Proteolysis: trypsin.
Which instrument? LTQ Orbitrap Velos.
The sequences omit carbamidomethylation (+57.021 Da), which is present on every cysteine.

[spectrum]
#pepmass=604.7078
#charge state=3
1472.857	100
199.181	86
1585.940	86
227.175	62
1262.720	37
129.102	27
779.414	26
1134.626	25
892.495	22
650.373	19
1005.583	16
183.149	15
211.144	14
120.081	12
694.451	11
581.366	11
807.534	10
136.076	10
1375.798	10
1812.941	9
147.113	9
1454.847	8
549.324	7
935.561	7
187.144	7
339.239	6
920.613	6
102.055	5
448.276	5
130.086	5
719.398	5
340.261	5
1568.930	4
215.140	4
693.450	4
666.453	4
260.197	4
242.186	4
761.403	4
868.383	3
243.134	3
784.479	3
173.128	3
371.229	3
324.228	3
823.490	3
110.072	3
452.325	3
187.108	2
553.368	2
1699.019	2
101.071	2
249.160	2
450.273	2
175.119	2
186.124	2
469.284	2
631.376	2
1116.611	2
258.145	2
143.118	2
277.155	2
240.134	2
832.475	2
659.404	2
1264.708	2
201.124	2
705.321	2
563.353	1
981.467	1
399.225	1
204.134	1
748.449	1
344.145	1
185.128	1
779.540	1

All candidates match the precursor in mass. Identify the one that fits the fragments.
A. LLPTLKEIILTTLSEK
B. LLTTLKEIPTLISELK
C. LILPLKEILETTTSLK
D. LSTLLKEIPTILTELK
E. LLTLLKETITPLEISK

Best fit: C
b and y ions with a match: 6 for A, 5 for B, 18 for C, 4 for D and 4 for E.

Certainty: almost certain, 99%
Peak assignments: 102.055 [Imm-E] | 129.102 [y(1)-H2O] | 130.086 [y(1)-NH3] | 147.113 [y(1)] | 173.128 [int(SL-CO)] | 183.149 [int(LP-CO)] | 199.181 [a(2)] | 201.124 [int(SL)] | 211.144 [int(LP)] | 215.140 [int(EI-CO)] | 227.175 [b(2)] | 240.134 [int(KE-H2O)] | 242.186 [y(2)-H2O] | 243.134 [int(EI)] | 258.145 [int(KE)] | 260.197 [y(2)] | 324.228 [int(ILP)] | 339.239 [int(PLK)] | 340.261 [b(3)] | 371.229 [int(LKE)] | 448.276 [y(4)] | 452.325 [int(LPLK)] | 549.324 [y(5)] | 581.366 [int(PLKEI)] | 650.373 [y(6)] | 694.451 [int(PLKEIL)] | 761.403 [y(7)-H2O] | 779.414 [y(7)] | 779.540 [a(7)] | 807.534 [b(7)] | 892.495 [y(8)] | 920.613 [b(8)] | 1005.583 [y(9)] | 1116.611 [y(10)-H2O] | 1134.626 [y(10)] | 1262.720 [y(11)] | 1375.798 [y(12)] | 1454.847 [y(13)-H2O] | 1472.857 [y(13)] | 1585.940 [y(14)] | 1699.019 [y(15)]